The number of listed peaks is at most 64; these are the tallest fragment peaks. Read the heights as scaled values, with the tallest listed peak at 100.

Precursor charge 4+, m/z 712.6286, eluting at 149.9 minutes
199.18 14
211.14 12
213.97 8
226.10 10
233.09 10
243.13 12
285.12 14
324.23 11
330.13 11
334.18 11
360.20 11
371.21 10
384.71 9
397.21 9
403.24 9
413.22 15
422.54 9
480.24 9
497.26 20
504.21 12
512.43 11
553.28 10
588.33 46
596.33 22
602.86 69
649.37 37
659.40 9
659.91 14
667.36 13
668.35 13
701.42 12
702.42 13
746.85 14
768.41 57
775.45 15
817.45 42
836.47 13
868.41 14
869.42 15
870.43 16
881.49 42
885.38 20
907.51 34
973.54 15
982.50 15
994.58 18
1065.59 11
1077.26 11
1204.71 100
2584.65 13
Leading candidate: NSTNSPPGFPGLETMLPLLLTAVHQGR
ID confidence: probable
Runners-up: none
Modifications: none
Chemical formula: C126H203N35O38S
Calculated monoisotopic mass: 2846.4749 Da
Matched intensity: 58%
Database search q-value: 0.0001
Observed mass: 2846.485 Da
Residues whose order the peaks leave open: N1-S5, P6-F9, P10-E13, T14-M15, P17-L18, Q25-R27
Fragment annotation: {"1204.71": "y11", "602.86": "y11 2+", "768.41": "y7", "881.49": "y8", "649.37": "y18 3+", "596.33": "y5", "885.38": "b9-NH3", "497.26": "y4", "994.58": "y9", "775.45": "y14 2+", "973.54": "y18 2+", "285.12": "b3-H2O", "659.91": "y12 2+ iso1", "667.36": "y6", "504.21": "b5", "211.14": "LP internal", "243.13": "LE internal", "324.23": "LPL internal", "360.20": "y3", "233.09": "TM internal", "553.28": "PPGFPG internal", "397.21": "PGLE internal", "659.40": "y12 2+", "384.71": "y7 2+"}

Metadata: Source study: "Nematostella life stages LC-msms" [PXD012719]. The origin of the sample is Nematostella vectensis. Digestion of the proteins employed trypsin. The fragmentation method was HCD, and the measurements were made on Q Exactive.